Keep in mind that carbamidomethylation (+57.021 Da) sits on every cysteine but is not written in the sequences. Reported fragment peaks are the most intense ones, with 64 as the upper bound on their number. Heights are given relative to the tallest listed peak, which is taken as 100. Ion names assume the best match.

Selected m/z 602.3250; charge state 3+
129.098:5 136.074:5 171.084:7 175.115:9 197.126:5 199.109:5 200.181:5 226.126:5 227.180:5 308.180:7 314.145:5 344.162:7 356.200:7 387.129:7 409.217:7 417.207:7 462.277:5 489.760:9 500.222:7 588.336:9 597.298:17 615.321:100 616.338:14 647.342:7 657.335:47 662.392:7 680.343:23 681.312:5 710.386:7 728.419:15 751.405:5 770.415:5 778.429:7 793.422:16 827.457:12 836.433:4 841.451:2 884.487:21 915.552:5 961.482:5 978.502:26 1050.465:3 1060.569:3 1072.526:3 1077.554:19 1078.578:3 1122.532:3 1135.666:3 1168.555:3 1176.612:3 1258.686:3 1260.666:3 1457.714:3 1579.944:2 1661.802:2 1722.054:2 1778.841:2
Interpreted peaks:
* 615.321 = y(6)
* 728.419 = y(7) +I
* 827.457 = y(8) +V
* 884.487 = y(9) +G
* 680.343 = b(6)
* 793.422 = b(7) +I
* 978.502 = b(9) +QG
* 489.760 = b(9)++
* 710.386 = y(7)-H2O
* 961.482 = b(9)-NH3
* 1060.569 = b(10)-NH3
* 778.429 = b(15)-H2O++
* 199.109 = int. PT
* 136.074 = Imm-Y
ID: KGM(+15.99)ALYIQGVIPTNAGR, 90%
Modifications: oxidation on M3
Molecular formula: C79H133N23O23S
Cleavages seen: 6 of 16
Measured neutral mass: 1803.953 Da
Order not fixed by the main ion series: K1-Y6, P12-R17

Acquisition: The sample was sourced from Cyprinus carpio. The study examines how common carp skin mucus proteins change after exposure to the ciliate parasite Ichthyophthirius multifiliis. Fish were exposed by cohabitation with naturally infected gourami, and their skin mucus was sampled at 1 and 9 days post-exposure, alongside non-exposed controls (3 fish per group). The sample: material: skin mucus; treatment: non-exposed control; group: non-exposed control. Peptides were produced with trypsin as the protease. Analysis was carried out on TripleTOF 5600.